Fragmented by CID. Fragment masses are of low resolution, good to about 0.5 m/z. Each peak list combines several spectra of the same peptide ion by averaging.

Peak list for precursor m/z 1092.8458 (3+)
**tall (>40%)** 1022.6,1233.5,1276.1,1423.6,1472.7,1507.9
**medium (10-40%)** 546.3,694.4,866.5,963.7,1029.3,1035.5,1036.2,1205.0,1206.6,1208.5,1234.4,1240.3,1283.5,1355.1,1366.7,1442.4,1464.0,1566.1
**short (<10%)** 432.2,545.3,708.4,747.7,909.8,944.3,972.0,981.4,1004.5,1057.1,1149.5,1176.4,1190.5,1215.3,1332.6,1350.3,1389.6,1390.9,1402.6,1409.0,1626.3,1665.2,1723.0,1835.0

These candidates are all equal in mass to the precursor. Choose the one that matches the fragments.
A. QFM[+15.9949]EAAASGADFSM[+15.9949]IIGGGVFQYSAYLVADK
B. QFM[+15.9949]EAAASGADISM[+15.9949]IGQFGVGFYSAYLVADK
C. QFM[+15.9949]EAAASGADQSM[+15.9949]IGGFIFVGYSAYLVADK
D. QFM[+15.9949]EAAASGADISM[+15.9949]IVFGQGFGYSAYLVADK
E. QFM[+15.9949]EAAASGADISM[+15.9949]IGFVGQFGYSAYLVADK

Option B. Matched ions (b and y): 8 for A, 17 for B, 9 for C, 13 for D and 14 for E.

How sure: 99%
Annotated peaks: 1472.7 -> b28++; 1507.9 -> b29++; 1022.6 -> b20++; 1233.5 -> y11+; 1423.6 -> b27++; 1276.1 -> b25-H2O++; 1035.5 -> y19++; 1029.3 -> y9+; 1366.7 -> b26++; 1234.4 -> y11+ M+1; 1208.5 -> b12+; 866.5 -> y8+; 694.4 -> b6+; 1442.4 -> b14+; 1283.5 -> y25-H2O++ or y25-NH3++; 1190.5 -> b12-H2O+; 1332.6 -> y12+; 1149.5 -> y21++; 545.3 -> y5+; 1389.6 -> y13+; 708.4 -> y6+; 432.2 -> y4+; 944.3 -> b18++; 1176.4 -> y10+; 1835.0 -> y17+